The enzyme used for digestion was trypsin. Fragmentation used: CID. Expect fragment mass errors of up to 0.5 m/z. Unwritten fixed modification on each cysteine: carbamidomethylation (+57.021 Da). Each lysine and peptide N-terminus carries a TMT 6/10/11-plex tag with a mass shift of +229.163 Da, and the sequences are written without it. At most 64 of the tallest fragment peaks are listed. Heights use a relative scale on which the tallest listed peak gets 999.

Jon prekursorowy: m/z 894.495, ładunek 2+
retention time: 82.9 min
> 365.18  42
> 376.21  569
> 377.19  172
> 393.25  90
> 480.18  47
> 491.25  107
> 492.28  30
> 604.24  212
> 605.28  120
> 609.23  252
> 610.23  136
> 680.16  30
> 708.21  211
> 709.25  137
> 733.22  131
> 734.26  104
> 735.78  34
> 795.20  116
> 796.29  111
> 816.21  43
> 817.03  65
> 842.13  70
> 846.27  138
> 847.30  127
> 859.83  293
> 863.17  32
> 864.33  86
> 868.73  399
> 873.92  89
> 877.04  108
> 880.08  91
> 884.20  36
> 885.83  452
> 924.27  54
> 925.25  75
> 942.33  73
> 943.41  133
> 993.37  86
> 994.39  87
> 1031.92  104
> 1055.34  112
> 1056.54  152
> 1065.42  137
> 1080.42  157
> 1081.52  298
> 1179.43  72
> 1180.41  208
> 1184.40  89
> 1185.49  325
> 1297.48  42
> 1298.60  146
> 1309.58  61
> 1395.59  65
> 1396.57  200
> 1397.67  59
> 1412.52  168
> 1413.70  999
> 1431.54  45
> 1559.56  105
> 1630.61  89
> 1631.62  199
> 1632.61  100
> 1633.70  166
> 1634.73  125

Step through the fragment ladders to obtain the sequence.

A precursor at m/z 894.495 with charge 2+ means a neutral mass of 1786.975 Da.

y series, C-terminal residue first, counted from water plus a proton (19.018):
y1 376.21: +357.19 = K(+229.16)
y2 491.25: +115.04 = D
y3 604.24: +112.99 = L/I
y4 733.22: +128.98 = E
y5 846.27: +113.05 = L/I
y6 993.37: +147.10 = F
y7 1080.42: +87.05 = S
y8 1179.43: +99.01 = V
y10 1395.59: +216.16 = a gap, perhaps D + T, or E + S
Beyond the last y ion, up to the whole peptide (MH+): 392.39 = Y with the terminal +229.16

The b ions, taken from the N-terminus, build up from a proton (1.007):
b2 480.18: +479.17 = a gap, perhaps H + L/I, or S + Y, after taking off the terminal +229.16
b3 609.23: +129.05 = E
b4 708.21: +98.98 = V
b5 795.20: +86.99 = S
b6 942.33: +147.13 = F
b7 1055.34: +113.01 = L/I
b8 1184.40: +129.06 = E
b9 1297.48: +113.08 = L/I
b10 1412.52: +115.04 = D
Step from the final b ion to the whole peptide (MH+ - H2O): 357.45 = K(+229.16)

The complement of y 1395.59 lies 86.78 from b 480.18: S

YSEVSFLELDK, calculated mass 1786.976 Da, is the peptide that was matched. Telling L from I takes more than these masses.

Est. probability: 99%
Assignments:
376.21 y(1)
491.25 y(2)
604.24 y(3)
733.22 y(4)
846.27 y(5)
993.37 y(6)
1080.42 y(7)
1179.43 y(8)
1395.59 y(10)
480.18 b(2)
609.23 b(3)
708.21 b(4)
795.20 b(5)
942.33 b(6)
1055.34 b(7)
1184.40 b(8)
1297.48 b(9)
1412.52 b(10)
924.27 b(6)-H2O
925.25 b(6)-NH3
365.18 a(1)
680.16 a(4)
377.19 y(1) iso1
492.28 y(2) iso1